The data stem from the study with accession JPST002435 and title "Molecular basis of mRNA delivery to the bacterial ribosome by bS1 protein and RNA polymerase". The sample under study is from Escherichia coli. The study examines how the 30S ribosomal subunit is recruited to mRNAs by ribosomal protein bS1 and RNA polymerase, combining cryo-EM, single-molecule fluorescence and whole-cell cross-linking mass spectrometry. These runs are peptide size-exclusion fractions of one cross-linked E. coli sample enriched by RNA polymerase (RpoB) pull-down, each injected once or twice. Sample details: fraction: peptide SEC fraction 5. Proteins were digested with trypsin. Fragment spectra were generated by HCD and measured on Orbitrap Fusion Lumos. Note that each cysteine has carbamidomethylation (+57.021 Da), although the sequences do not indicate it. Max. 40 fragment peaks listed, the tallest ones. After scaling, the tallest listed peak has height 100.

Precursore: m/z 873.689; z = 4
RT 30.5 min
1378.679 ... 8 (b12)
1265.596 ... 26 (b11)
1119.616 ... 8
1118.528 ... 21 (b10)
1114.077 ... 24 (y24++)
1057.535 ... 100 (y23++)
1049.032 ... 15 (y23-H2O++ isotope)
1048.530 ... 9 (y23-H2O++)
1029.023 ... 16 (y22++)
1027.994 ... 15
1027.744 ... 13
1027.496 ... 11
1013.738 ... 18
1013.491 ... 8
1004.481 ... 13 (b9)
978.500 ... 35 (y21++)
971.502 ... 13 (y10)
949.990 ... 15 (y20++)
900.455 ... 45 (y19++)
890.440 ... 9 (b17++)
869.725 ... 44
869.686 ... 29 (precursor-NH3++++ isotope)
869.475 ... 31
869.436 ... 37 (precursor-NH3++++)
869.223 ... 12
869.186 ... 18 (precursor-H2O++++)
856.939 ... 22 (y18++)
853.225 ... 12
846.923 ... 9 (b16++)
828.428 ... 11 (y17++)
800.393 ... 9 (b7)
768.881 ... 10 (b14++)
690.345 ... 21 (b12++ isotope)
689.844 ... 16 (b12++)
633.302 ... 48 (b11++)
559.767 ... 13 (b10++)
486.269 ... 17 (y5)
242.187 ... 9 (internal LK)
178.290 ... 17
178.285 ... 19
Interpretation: NRELSAEGFNFIGTGVSGGEEGALKGPSIMPGGQK [90%]
Modifications: none
Share of listed intensity explained: 75%
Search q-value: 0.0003
From protein: 6-phosphogluconate dehydrogenase, decarboxylating (gnd, P00350)
Position in protein: 112-146
Order not fixed by the main ion series: N1-E7, G8-F9, G19-K25, G26-M30, P31-K35